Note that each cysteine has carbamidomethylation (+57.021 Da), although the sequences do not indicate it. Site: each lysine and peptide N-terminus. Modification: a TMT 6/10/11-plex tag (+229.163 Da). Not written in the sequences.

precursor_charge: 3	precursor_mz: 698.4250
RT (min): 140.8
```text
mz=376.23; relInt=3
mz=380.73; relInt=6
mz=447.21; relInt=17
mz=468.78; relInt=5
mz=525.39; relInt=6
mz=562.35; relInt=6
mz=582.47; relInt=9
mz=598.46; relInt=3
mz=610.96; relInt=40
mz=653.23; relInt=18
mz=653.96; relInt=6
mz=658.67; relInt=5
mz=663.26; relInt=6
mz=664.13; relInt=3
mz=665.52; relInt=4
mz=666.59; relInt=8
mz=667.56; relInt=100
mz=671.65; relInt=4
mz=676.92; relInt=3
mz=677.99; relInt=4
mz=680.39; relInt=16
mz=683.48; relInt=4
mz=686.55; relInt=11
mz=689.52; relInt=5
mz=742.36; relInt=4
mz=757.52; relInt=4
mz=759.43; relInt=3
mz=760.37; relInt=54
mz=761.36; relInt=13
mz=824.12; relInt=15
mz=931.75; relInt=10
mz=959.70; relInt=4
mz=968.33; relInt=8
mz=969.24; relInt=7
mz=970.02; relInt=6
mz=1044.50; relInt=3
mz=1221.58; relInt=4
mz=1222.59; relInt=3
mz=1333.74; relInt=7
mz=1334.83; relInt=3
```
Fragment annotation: 376.23 (y1+ +K); 447.21 (y2+ +A); 562.35 (y3+ +D); 663.26 (y4+ +T); 760.37 (y5+ +P); 380.73 (y5++); 1044.50 (y8+ +NGL); 468.78 (b4++); 525.39 (b5++ +I); 582.47 (b6++ +N); 610.96 (b7++ +G); 1333.74 (b8+ +L); 667.56 (b8++); 824.12 (b11++ +PTD); 742.36 (y5-H2O+); 757.52 (b10-H2O++); 664.13 (y4+ isotope); 761.36 (y5+ isotope); 1334.83 (b8+ isotope)
Proposed sequence: TKFTINGLPTDAK (99%)
Mods: only the fixed ones; Molecular formula: C87[13C]12H164N19[15N]3O26; Calculated mass: 2092.2501 Da; Precursor mass error: +1.5 ppm; Backbone bonds with an ion: 9 of 12; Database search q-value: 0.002; Protein match: Myosin-binding protein C, slow-type (Mybpc1, A0A571BEN1); Measured neutral mass: 2092.253 Da; Residues the ladder does not order: T1-T4

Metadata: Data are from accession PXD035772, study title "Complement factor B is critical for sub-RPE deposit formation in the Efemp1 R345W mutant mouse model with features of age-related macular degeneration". Sample source (organism): Mus musculus. Proteolysis was carried out with trypsin. MS2 spectra: CID, acquired on Orbitrap Fusion Lumos. Low-resolution MS/MS; allow 0.5 m/z on fragment masses.